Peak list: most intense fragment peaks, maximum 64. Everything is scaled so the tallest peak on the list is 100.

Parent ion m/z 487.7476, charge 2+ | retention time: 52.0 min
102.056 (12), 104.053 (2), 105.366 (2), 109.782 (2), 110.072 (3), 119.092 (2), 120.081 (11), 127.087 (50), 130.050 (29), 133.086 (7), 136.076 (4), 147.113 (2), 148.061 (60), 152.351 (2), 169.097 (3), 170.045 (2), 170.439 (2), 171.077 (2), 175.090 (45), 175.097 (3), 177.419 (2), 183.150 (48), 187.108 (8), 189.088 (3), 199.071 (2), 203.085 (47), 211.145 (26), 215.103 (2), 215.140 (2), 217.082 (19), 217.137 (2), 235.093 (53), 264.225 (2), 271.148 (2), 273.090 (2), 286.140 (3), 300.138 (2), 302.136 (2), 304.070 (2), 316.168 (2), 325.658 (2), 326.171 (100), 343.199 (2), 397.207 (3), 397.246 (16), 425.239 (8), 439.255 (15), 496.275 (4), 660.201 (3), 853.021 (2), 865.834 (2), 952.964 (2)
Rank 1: AMLPIDVSE
Match probability: 90%
Close rivals: none in contention
Calculated monoisotopic mass: 973.4790 Da | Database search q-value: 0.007 | Source protein: Protein-glutamine gamma-glutamyltransferase E (Tgm3, Q08189) | Measured neutral mass: 973.481 Da | Residues the ladder does not order: A1-M2, P4-V7
Fragment matches: 148.061 y(1), 235.093 y(2), 203.085 b(2), 316.168 b(3), 130.050 y(1)-H2O, 217.082 y(2)-H2O, 175.090 a(2), 169.097 int VS-H2O, 183.150 int LP-CO, 187.108 int VS, 211.145 int LP, 215.103 int DV, 302.136 int DVS, 326.171 int PID, 425.239 int PIDV, 439.255 int LPID, 102.056 imm(E), 104.053 imm(M)

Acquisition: Species sampled: Mus musculus. Sample conditions: treatment: germ-free. enzyme=trypsin. Ions fragmented via HCD.